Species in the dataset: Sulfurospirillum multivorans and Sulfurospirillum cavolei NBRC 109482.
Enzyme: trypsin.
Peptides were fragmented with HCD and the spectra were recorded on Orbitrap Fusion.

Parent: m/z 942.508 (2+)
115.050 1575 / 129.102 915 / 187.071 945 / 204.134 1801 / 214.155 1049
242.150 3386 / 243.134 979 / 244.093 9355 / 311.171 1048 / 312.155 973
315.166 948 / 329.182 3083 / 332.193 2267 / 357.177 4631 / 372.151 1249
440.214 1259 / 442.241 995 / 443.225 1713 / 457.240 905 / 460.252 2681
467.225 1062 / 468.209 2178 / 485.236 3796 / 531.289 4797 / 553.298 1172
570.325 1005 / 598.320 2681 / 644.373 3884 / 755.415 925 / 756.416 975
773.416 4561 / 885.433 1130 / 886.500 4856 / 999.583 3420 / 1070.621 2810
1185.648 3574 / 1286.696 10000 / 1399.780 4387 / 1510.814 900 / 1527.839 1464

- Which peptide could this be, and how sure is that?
  1. GGEIQITDALLELAQQGK, 99%

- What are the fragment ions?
  b2 115.050, y1-H2O 129.102, internal GE 187.071, y2 204.134, internal IQ-CO 214.155, internal IQ 242.150, internal EI 243.134, b3 244.093, y3-NH3 315.166, a4 329.182, y3 332.193, b4 357.177, y4-H2O 442.241, y4-NH3 443.225, a5 457.240, y4 460.252, b5-H2O 467.225, b5-NH3 468.209, b5 485.236, y5 531.289, a6 570.325, b6 598.320, y6 644.373, y7 773.416, b9 885.433, y8 886.500, y9 999.583, y10 1070.621, y11 1185.648, y12 1286.696, y13 1399.780, y14-NH3 1510.814, y14 1527.839